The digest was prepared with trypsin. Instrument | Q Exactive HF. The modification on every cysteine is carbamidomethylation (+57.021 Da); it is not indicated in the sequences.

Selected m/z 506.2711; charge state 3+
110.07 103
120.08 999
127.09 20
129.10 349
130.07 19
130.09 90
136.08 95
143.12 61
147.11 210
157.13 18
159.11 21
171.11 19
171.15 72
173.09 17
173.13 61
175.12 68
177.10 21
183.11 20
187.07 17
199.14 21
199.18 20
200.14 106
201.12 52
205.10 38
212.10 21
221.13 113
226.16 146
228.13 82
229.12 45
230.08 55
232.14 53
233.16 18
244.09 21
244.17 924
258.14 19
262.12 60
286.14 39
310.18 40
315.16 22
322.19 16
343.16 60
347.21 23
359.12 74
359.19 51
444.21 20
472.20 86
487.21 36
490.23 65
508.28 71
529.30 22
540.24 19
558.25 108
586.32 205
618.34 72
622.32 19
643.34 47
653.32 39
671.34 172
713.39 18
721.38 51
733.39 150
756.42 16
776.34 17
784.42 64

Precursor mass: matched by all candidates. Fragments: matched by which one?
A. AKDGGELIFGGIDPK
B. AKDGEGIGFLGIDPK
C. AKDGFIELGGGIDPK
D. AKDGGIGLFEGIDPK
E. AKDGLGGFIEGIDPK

Answer: A, AKDGGELIFGGIDPK. Series b and y, matched ions: 11 for A, 8 for B, 9 for C, 6 for D and 6 for E.

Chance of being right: 99%
Assignments:
  120.08 immonium F
  129.10 y(1)-H2O
  130.09 y(1)-NH3
  143.12 int. GI-CO
  147.11 y(1)
  171.11 int. GI
  177.10 int. FG-CO
  183.11 b(2)-NH3
  187.07 int. GE
  200.14 b(2)
  201.12 int. ID-CO
  205.10 int. FG
  226.16 y(2)-H2O
  228.13 int. GGI
  229.12 int. ID
  230.08 int. DGG
  244.09 int. GGE
  244.17 y(2)
  262.12 int. FGG
  286.14 int. GID
  315.16 b(3)
  343.16 int. GGID
  359.12 int. DGGE
  359.19 y(3)
  529.30 y(5)
  540.24 b(6)-H2O
  558.25 b(6)
  586.32 y(6)
  653.32 b(7)-H2O
  671.34 b(7)
  733.39 y(7)
  784.42 b(8)